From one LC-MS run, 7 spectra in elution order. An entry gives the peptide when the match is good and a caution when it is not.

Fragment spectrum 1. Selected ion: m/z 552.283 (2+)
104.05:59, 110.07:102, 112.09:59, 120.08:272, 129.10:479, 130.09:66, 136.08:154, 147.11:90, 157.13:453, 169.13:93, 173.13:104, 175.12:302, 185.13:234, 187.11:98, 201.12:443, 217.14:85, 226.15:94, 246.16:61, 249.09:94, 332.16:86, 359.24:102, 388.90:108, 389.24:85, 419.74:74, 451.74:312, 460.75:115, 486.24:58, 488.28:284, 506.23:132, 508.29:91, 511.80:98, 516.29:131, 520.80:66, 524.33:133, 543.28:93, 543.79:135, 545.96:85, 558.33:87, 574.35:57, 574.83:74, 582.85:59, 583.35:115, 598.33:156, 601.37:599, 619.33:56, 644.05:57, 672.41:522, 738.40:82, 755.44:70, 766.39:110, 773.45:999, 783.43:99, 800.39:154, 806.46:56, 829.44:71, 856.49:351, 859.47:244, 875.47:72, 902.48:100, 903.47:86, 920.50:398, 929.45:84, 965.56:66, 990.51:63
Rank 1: FRSDLFYR [0.90]
Formula: C52H74N14O13
Fragment matches:
104.05:59 "n/a", 110.07:102 "n/a", 112.09:59 "imm. R-NH3", 120.08:272 "imm. F", 129.10:479 "n/a", 130.09:66 "n/a", 136.08:154 "imm. Y", 147.11:90 "n/a", 157.13:453 "n/a", 169.13:93 "n/a", 173.13:104 "n/a", 175.12:302 "y1", 185.13:234 "n/a", 187.11:98 "n/a", 201.12:443 "n/a", 217.14:85 "n/a", 226.15:94 "n/a", 246.16:61 "n/a", 249.09:94 "n/a", 332.16:86 "n/a", 359.24:102 "n/a", 388.90:108 "n/a", 389.24:85 "n/a", 419.74:74 "n/a", 451.74:312 "n/a", 460.75:115 "n/a", 486.24:58 "n/a", 488.28:284 "n/a", 506.23:132 "b4", 508.29:91 "n/a", 511.80:98 "n/a", 516.29:131 "n/a", 520.80:66 "n/a", 524.33:133 "n/a", 543.28:93 "prec-H2O(2+)", 543.79:135 "n/a", 545.96:85 "n/a", 558.33:87 "n/a", 574.35:57 "n/a", 574.83:74 "n/a", 582.85:59 "n/a", 583.35:115 "n/a", 598.33:156 "y4", 601.37:599 "n/a", 619.33:56 "b5", 644.05:57 "n/a", 672.41:522 "n/a", 738.40:82 "n/a", 755.44:70 "n/a", 766.39:110 "b6", 773.45:999 "n/a", 783.43:99 "n/a", 800.39:154 "y6", 806.46:56 "n/a", 829.44:71 "n/a", 856.49:351 "n/a", 859.47:244 "n/a", 875.47:72 "n/a", 902.48:100 "n/a", 903.47:86 "n/a", 920.50:398 "n/a", 929.45:84 "b7", 965.56:66 "n/a", 990.51:63 "n/a"

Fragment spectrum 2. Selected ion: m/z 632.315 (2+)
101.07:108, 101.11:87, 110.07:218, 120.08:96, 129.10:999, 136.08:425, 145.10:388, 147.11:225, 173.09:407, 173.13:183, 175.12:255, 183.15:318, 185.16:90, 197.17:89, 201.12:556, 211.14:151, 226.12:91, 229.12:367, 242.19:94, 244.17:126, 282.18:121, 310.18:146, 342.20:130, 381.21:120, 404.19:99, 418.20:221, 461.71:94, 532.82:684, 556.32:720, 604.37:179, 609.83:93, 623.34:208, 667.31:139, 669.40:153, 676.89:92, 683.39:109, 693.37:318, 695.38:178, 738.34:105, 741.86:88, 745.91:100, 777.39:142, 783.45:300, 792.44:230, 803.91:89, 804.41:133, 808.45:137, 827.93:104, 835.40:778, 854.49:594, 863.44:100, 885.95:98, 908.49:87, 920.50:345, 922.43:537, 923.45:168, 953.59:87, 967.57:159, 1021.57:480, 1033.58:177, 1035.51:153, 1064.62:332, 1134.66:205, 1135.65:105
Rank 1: DLLSPAYAEER [0.99]
Formula: C55H86N14O20
Fragment matches:
101.07:108 "n/a", 101.11:87 "n/a", 110.07:218 "n/a", 120.08:96 "n/a", 129.10:999 "n/a", 136.08:425 "imm. Y", 145.10:388 "n/a", 147.11:225 "n/a", 173.09:407 "n/a", 173.13:183 "n/a", 175.12:255 "y1", 183.15:318 "n/a", 185.16:90 "n/a", 197.17:89 "n/a", 201.12:556 "a2", 211.14:151 "n/a", 226.12:91 "n/a", 229.12:367 "b2", 242.19:94 "n/a", 244.17:126 "n/a", 282.18:121 "n/a", 310.18:146 "n/a", 342.20:130 "b3", 381.21:120 "n/a", 404.19:99 "n/a", 418.20:221 "y7(2+)", 461.71:94 "y8(2+)", 532.82:684 "n/a", 556.32:720 "n/a", 604.37:179 "n/a", 609.83:93 "n/a", 623.34:208 "n/a", 667.31:139 "y5", 669.40:153 "n/a", 676.89:92 "n/a", 683.39:109 "n/a", 693.37:318 "n/a", 695.38:178 "n/a", 738.34:105 "y6", 741.86:88 "n/a", 745.91:100 "n/a", 777.39:142 "n/a", 783.45:300 "n/a", 792.44:230 "n/a", 803.91:89 "n/a", 804.41:133 "n/a", 808.45:137 "n/a", 827.93:104 "n/a", 835.40:778 "y7", 854.49:594 "n/a", 863.44:100 "n/a", 885.95:98 "n/a", 908.49:87 "n/a", 920.50:345 "n/a", 922.43:537 "y8", 923.45:168 "n/a", 953.59:87 "n/a", 967.57:159 "n/a", 1021.57:480 "n/a", 1033.58:177 "n/a", 1035.51:153 "y9", 1064.62:332 "n/a", 1134.66:205 "n/a", 1135.65:105 "n/a"
Looks chimeric with: VTPLANLPAVNR, 2+, precursor 632.88. Ions: y5 at 556.32; y7 at 783.45; y8 at 854.49; y9 at 967.57; y10 at 1064.62

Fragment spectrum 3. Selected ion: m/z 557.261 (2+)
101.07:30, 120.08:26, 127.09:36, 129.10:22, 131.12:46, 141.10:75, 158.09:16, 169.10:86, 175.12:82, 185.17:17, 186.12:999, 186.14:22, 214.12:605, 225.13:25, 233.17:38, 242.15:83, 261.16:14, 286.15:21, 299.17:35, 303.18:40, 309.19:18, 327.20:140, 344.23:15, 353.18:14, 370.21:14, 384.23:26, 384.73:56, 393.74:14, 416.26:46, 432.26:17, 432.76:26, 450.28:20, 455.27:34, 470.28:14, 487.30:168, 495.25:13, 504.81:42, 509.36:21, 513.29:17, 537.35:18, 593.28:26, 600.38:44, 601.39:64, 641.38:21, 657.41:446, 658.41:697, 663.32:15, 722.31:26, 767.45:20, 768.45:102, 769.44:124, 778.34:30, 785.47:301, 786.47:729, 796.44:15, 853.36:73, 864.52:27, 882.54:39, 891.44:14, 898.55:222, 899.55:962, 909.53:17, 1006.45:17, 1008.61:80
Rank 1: LFMEMSAER [0.90]
Formula: C47H76N12O15S2
Fragment matches:
101.07:30 "n/a", 120.08:26 "imm. F", 127.09:36 "n/a", 129.10:22 "n/a", 131.12:46 "n/a", 141.10:75 "n/a", 158.09:16 "y1-NH3", 169.10:86 "n/a", 175.12:82 "y1", 185.17:17 "n/a", 186.12:999 "n/a", 186.14:22 "n/a", 214.12:605 "n/a", 225.13:25 "n/a", 233.17:38 "a2", 242.15:83 "n/a", 261.16:14 "b2", 286.15:21 "y2-H2O", 299.17:35 "n/a", 303.18:40 "n/a", 309.19:18 "n/a", 327.20:140 "n/a", 344.23:15 "n/a", 353.18:14 "n/a", 370.21:14 "n/a", 384.23:26 "n/a", 384.73:56 "n/a", 393.74:14 "n/a", 416.26:46 "n/a", 432.26:17 "n/a", 432.76:26 "n/a", 450.28:20 "n/a", 455.27:34 "n/a", 470.28:14 "n/a", 487.30:168 "n/a", 495.25:13 "n/a", 504.81:42 "n/a", 509.36:21 "n/a", 513.29:17 "n/a", 537.35:18 "n/a", 593.28:26 "y5", 600.38:44 "n/a", 601.39:64 "n/a", 641.38:21 "n/a", 657.41:446 "n/a", 658.41:697 "n/a", 663.32:15 "n/a", 722.31:26 "y6", 767.45:20 "n/a", 768.45:102 "n/a", 769.44:124 "n/a", 778.34:30 "n/a", 785.47:301 "n/a", 786.47:729 "n/a", 796.44:15 "n/a", 853.36:73 "y7", 864.52:27 "n/a", 882.54:39 "n/a", 891.44:14 "n/a", 898.55:222 "n/a", 899.55:962 "n/a", 909.53:17 "n/a", 1006.45:17 "n/a", 1008.61:80 "n/a"
Looks chimeric with: NVLQGIALQR, 2+, precursor 556.34. Ions: b2 at 214.12; y2 at 303.18; b3 at 327.20; y3 at 416.26; y4 at 487.30; y5 at 600.38; y6 at 657.41; y7 at 785.47; y8 at 898.55

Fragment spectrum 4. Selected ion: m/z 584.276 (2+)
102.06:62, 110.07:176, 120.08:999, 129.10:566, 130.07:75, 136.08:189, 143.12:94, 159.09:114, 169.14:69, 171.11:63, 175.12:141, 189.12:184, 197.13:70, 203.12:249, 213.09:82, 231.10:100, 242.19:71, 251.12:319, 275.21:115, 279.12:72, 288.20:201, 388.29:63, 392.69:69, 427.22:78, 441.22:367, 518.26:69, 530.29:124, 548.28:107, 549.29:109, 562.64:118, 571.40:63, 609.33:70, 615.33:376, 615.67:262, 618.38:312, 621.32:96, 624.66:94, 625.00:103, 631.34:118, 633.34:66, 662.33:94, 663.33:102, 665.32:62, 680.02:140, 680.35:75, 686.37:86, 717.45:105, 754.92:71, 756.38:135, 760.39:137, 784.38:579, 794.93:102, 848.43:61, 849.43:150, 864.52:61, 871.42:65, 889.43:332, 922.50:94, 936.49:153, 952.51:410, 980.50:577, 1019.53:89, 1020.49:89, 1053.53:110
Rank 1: FMEELDDLR [0.99]
Formula: C50H78N12O18S
Fragment matches:
102.06:62 "imm. E", 110.07:176 "n/a", 120.08:999 "imm. F", 129.10:566 "n/a", 130.07:75 "n/a", 136.08:189 "n/a", 143.12:94 "n/a", 159.09:114 "n/a", 169.14:69 "n/a", 171.11:63 "n/a", 175.12:141 "y1", 189.12:184 "n/a", 197.13:70 "n/a", 203.12:249 "n/a", 213.09:82 "n/a", 231.10:100 "n/a", 242.19:71 "n/a", 251.12:319 "a2", 275.21:115 "n/a", 279.12:72 "b2", 288.20:201 "y2", 388.29:63 "n/a", 392.69:69 "n/a", 427.22:78 "n/a", 441.22:367 "n/a", 518.26:69 "y4", 530.29:124 "n/a", 548.28:107 "n/a", 549.29:109 "n/a", 562.64:118 "n/a", 571.40:63 "n/a", 609.33:70 "n/a", 615.33:376 "n/a", 615.67:262 "n/a", 618.38:312 "n/a", 621.32:96 "n/a", 624.66:94 "n/a", 625.00:103 "n/a", 631.34:118 "y5", 633.34:66 "n/a", 662.33:94 "n/a", 663.33:102 "n/a", 665.32:62 "n/a", 680.02:140 "n/a", 680.35:75 "n/a", 686.37:86 "n/a", 717.45:105 "n/a", 754.92:71 "n/a", 756.38:135 "n/a", 760.39:137 "y6", 784.38:579 "n/a", 794.93:102 "n/a", 848.43:61 "n/a", 849.43:150 "n/a", 864.52:61 "n/a", 871.42:65 "y7-H2O", 889.43:332 "y7", 922.50:94 "n/a", 936.49:153 "n/a", 952.51:410 "n/a", 980.50:577 "n/a", 1019.53:89 "n/a", 1020.49:89 "n/a", 1053.53:110 "n/a"

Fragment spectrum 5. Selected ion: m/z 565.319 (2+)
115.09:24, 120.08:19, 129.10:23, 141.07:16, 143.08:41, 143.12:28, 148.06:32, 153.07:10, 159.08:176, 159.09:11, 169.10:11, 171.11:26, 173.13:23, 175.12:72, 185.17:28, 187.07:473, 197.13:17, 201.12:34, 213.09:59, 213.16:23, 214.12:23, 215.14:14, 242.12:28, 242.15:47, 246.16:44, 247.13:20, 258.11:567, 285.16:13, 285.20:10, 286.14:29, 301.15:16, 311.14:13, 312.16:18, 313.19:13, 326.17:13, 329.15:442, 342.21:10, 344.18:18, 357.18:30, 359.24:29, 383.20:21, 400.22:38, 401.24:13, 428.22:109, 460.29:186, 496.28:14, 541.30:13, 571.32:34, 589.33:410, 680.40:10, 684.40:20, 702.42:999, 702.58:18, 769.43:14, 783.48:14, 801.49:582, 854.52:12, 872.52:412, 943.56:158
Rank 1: DAAAVLETIAR [0.99]
Formula: C48H84N14O17
Fragment matches:
115.09:24 "AA-CO internal", 120.08:19 "n/a", 129.10:23 "n/a", 141.07:16 "n/a", 143.08:41 "AA internal", 143.12:28 "AV-CO internal", 148.06:32 "n/a", 153.07:10 "n/a", 159.08:176 "a2", 159.09:11 "n/a", 169.10:11 "n/a", 171.11:26 "AV internal", 173.13:23 "n/a", 175.12:72 "y1", 185.17:28 "VL-CO internal", 187.07:473 "b2", 197.13:17 "TI-H2O internal", 201.12:34 "n/a", 213.09:59 "n/a", 213.16:23 "VL internal", 214.12:23 "AAA internal", 215.14:14 "TI internal", 242.12:28 "n/a", 242.15:47 "AAV internal", 246.16:44 "y2", 247.13:20 "n/a", 258.11:567 "b3", 285.16:13 "n/a", 285.20:10 "n/a", 286.14:29 "n/a", 301.15:16 "a4", 311.14:13 "b4-H2O", 312.16:18 "n/a", 313.19:13 "AAAV internal", 326.17:13 "LET-H2O internal", 329.15:442 "b4", 342.21:10 "n/a", 344.18:18 "LET internal", 357.18:30 "n/a", 359.24:29 "y3", 383.20:21 "n/a", 400.22:38 "a5", 401.24:13 "y7(2+)", 428.22:109 "b5", 460.29:186 "y4", 496.28:14 "n/a", 541.30:13 "b6", 571.32:34 "y5-H2O", 589.33:410 "y5", 680.40:10 "n/a", 684.40:20 "y6-H2O", 702.42:999 "y6", 702.58:18 "n/a", 769.43:14 "n/a", 783.48:14 "y7-H2O", 801.49:582 "y7", 854.52:12 "y8-H2O", 872.52:412 "y8", 943.56:158 "y9"

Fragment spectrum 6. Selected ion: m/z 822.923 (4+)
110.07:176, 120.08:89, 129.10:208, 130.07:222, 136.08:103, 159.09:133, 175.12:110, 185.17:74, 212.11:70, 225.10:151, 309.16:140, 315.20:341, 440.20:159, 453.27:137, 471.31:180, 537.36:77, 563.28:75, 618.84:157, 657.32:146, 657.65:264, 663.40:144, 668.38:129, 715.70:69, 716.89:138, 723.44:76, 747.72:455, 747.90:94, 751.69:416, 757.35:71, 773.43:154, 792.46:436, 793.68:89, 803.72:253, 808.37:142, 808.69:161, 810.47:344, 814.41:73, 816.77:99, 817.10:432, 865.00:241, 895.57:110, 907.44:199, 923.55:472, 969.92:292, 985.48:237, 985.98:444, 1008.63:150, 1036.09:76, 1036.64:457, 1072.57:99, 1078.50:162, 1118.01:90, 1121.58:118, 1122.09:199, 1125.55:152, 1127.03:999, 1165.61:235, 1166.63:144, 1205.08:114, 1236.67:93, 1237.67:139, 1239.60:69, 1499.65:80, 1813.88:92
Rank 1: RIVPAWSILPPNMPGYQENPSGYKYDPAK [0.90]
Formula: C152H226N38O42S
Fragment matches:
110.07:176 "n/a", 120.08:89 "n/a", 129.10:208 "y1-H2O", 130.07:222 "n/a", 136.08:103 "imm. Y", 159.09:133 "imm. W", 175.12:110 "n/a", 185.17:74 "n/a", 212.11:70 "PN internal", 225.10:151 "n/a", 309.16:140 "PPN internal", 315.20:341 "y3", 440.20:159 "PPNM internal", 453.27:137 "b8-H2O(2+)", 471.31:180 "n/a", 537.36:77 "b5", 563.28:75 "y10(2+)", 618.84:157 "n/a", 657.32:146 "n/a", 657.65:264 "n/a", 663.40:144 "n/a", 668.38:129 "PAWSIL internal", 715.70:69 "n/a", 716.89:138 "n/a", 723.44:76 "b6", 747.72:455 "n/a", 747.90:94 "n/a", 751.69:416 "y20(3+)", 757.35:71 "n/a", 773.43:154 "n/a", 792.46:436 "b7-H2O", 793.68:89 "n/a", 803.72:253 "n/a", 808.37:142 "n/a", 808.69:161 "n/a", 810.47:344 "b7", 814.41:73 "n/a", 816.77:99 "n/a", 817.10:432 "n/a", 865.00:241 "n/a", 895.57:110 "n/a", 907.44:199 "y16(2+)", 923.55:472 "b8", 969.92:292 "n/a", 985.48:237 "n/a", 985.98:444 "n/a", 1008.63:150 "n/a", 1036.09:76 "n/a", 1036.64:457 "b9", 1072.57:99 "n/a", 1078.50:162 "y19(2+)", 1118.01:90 "y20-H2O(2+)", 1121.58:118 "n/a", 1122.09:199 "b20-H2O(2+)", 1125.55:152 "y10", 1127.03:999 "y20(2+)", 1165.61:235 "b21-H2O(2+)", 1166.63:144 "n/a", 1205.08:114 "n/a", 1236.67:93 "n/a", 1237.67:139 "n/a", 1239.60:69 "y11", 1499.65:80 "n/a", 1813.88:92 "y16"

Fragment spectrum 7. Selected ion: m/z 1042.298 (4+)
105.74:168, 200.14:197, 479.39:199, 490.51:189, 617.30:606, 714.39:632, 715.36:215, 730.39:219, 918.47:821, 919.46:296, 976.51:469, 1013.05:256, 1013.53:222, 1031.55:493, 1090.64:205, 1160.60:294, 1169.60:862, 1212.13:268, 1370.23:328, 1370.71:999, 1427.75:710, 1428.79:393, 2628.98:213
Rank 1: AVVLATTHFNDPKTLADISKDLGEAMPGLEISTIAENQR [0.60]
Fragment matches:
105.74:168 "n/a", 200.14:197 "n/a", 479.39:199 "n/a", 490.51:189 "n/a", 617.30:606 "y5", 714.39:632 "y13(2+)", 715.36:215 "n/a", 730.39:219 "y6", 918.47:821 "y8", 919.46:296 "n/a", 976.51:469 "n/a", 1013.05:256 "n/a", 1013.53:222 "y9-H2O", 1031.55:493 "y9", 1090.64:205 "n/a", 1160.60:294 "y10", 1169.60:862 "b11", 1212.13:268 "n/a", 1370.23:328 "b26(2+)", 1370.71:999 "n/a", 1427.75:710 "y13", 1428.79:393 "n/a", 2628.98:213 "n/a"

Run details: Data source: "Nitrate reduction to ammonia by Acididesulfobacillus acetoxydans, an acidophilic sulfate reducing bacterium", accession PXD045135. Taxon: Acididesulfobacillus acetoxydans. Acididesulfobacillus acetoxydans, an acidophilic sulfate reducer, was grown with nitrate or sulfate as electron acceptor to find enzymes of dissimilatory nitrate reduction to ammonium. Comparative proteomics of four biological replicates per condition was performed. The sample: strain: DSM 29876; material: cells; medium: anoxic basal medium with glycerol and yeast extract; time: mid-exponential phase; treatment: nitrate as electron acceptor (20 mM nitrate). enzyme=trypsin. Acquisition: HCD on Orbitrap Exploris 480.